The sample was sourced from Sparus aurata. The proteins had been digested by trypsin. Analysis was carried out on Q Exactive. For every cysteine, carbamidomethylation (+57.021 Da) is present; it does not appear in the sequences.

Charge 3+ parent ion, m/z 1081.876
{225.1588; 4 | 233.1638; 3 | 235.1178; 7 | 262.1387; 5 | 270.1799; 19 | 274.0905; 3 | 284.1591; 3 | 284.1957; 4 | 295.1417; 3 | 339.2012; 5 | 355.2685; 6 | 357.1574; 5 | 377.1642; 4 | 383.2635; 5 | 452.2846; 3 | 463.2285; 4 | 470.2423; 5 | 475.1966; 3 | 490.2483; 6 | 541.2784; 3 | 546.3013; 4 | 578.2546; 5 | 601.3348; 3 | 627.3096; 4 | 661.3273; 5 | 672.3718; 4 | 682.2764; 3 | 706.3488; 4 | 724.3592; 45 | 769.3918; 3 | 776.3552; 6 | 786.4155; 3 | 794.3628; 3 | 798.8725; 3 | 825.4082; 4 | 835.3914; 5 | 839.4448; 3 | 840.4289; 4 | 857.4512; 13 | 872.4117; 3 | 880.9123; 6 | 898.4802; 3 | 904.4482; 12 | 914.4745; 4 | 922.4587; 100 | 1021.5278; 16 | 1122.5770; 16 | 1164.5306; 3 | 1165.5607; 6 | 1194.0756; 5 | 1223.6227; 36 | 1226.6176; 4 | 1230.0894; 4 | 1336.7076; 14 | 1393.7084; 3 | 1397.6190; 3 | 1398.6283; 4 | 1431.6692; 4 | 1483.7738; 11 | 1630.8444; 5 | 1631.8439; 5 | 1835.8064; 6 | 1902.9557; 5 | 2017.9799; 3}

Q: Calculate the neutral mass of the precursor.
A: Subtract 1.00728 from the m/z and multiply the result by 3: 3242.606 Da.

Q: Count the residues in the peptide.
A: The peptide is 31 residues long.

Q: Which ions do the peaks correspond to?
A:
ion	m/z
y2	262.1387
y3	377.1642
y4	490.2483
y5	627.3096
y6	724.3592
y7	825.4082
y8	922.4587
y9	1021.5278
y10	1122.5770
y11	1223.6227
y12	1336.7076
y13	1483.7738
y14	1630.8444
y17	1902.9557
y18	2017.9799
y21²⁺	1165.5607
y22²⁺	1194.0756
b3	270.1799
b4	383.2635
b6	601.3348
b7	672.3718
b8	786.4155
b9	857.4512
b10	914.4745
b13	1226.6176
y6-H2O	706.3488
y8-H2O	904.4482
b5-H2O	452.2846
b8-NH3	769.3918
b9-H2O	839.4448
b9-NH3	840.4289
a4	355.2685
internal-PH	235.1178
internal-GLL	284.1957
internal-FF	295.1417
internal-PHLD	463.2285
internal-PTPHL	546.3013
internal-PHLDD	578.2546
internal-PTPHLD	661.3273
y14 M+1	1631.8439

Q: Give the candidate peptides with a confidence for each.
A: VGLLSMANAGPNTN(deam)GSQFFITTVPTPHLDDK
Estimated probability: 0.95

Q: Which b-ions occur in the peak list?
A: b3, b4, b6, b7, b8, b9, b10 and b13.

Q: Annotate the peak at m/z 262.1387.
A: m/z 262.1387 is assigned as y2, that is, the last 2 residues (DK), charge 1+.

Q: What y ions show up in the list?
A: y2, y3, y4, y5, y6, y7, y8, y9, y10, y11, y12, y13, y14, y17, y18, y21 and y22.

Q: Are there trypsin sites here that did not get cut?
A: There are none.